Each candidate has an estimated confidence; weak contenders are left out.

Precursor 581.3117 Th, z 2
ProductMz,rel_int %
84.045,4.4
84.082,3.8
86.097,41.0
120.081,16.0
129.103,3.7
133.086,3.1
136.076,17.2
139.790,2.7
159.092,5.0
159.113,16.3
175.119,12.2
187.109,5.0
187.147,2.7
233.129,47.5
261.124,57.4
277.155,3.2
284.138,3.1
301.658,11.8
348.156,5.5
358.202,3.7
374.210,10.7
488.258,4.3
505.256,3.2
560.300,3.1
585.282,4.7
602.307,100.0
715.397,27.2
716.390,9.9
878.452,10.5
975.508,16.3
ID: VSPYLPWSGR
Posterior probability: 99%
PTMs: none; Share of listed intensity explained: 90%; Source protein: Aldehyde dehydrogenase (DDB_G0276305, Q551V0); Order not shown by the fragments: V1-S2, W7-G9
Fragment ions: y1+ = 175.119; y4+ = 505.256; y5+ = 602.307; y5++ = 301.658; y6+ = 715.397; y6++ = 358.202; y7+ = 878.452; y8+ = 975.508; y8++ = 488.258; b2+ = 187.109; b5+ = 560.300; y5-NH3+ = 585.282; a2+ = 159.113; int PY-CO = 233.129; int PY = 261.124; int YL = 277.155; int PW = 284.138; int SPY = 348.156; int PYL = 374.210; imm L/I = 86.097; imm Y = 136.076; imm W = 159.092

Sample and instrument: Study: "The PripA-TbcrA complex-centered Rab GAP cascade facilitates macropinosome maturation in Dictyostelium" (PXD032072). The sample analysed here came from Dictyostelium discoideum. The proteins underwent trypsin digestion. Precursors were fragmented using HCD; instrument: Q Exactive.